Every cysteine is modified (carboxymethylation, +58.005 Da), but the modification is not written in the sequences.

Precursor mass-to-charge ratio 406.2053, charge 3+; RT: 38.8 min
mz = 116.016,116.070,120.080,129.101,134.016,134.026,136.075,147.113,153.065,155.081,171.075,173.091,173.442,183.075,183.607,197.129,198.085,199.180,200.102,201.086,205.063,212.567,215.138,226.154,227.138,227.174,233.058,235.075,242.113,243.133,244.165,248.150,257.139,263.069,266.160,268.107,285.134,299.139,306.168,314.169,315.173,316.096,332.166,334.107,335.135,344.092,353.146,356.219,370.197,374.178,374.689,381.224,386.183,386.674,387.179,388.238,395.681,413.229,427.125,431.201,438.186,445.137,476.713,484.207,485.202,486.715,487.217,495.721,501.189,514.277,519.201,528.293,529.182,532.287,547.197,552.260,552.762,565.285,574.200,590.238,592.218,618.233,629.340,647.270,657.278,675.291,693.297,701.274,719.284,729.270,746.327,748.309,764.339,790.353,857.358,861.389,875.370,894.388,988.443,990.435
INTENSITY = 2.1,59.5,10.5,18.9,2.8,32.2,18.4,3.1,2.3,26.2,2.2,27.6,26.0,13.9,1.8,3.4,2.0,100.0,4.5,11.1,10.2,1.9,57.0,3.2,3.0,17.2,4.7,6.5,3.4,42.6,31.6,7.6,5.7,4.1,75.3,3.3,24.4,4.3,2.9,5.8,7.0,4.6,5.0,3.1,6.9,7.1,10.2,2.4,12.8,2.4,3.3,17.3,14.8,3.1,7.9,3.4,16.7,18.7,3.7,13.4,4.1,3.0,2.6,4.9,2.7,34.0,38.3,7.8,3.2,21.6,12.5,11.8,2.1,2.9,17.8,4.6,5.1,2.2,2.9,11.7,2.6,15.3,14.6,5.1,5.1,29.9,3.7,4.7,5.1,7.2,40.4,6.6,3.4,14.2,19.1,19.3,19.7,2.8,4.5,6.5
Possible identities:
1. LLEACTFHKP (confidence 0.99)
Modifications: only the fixed ones; Calculated mass: 1215.5958 Da; Error: -1.4 ppm; Share of listed intensity explained: 42%; Backbone bonds with an ion: 9 of 9; Protein match: Serotransferrin (TF, Q29443); Taxon: Bos taurus; Order not shown by the fragments: none
Assigned peaks:
m/z 116.070: y1
m/z 244.165: y2
m/z 381.224: y3
m/z 528.293: y4
m/z 629.340: y5
m/z 315.173: y5²⁺
m/z 790.353: y6
m/z 395.681: y6²⁺
m/z 861.389: y7
m/z 431.201: y7²⁺
m/z 990.435: y8
m/z 495.721: y8²⁺
m/z 552.260: y9²⁺
m/z 227.174: b2
m/z 356.219: b3
m/z 487.217: b8²⁺
m/z 226.154: y2-H2O
m/z 227.138: y2-NH3
m/z 306.168: y5-H2O²⁺
m/z 386.674: y6-H2O²⁺
m/z 486.715: y8-H2O²⁺
m/z 199.180: a2
m/z 314.169: int. LEA
m/z 316.096: int. ACT-H2O
m/z 334.107: int. ACT
m/z 386.183: int. TFH
m/z 413.229: int. FHK
m/z 514.277: int. TFHK
m/z 547.197: int. CTFH
m/z 120.080: imm(F)
m/z 552.762: y9²⁺ isotope

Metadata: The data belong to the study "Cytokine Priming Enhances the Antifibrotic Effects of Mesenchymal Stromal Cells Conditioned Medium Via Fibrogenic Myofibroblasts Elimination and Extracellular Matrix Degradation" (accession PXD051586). Sample origin: Homo sapiens. Experimental condition: strain: adipose-derived mesenchymal stromal cells; material: conditioned medium; treatment: none (resting); extract: proteins retained on 3 kDa filter. Digestion of the proteins employed trypsin. The spectra were recorded on Orbitrap Fusion.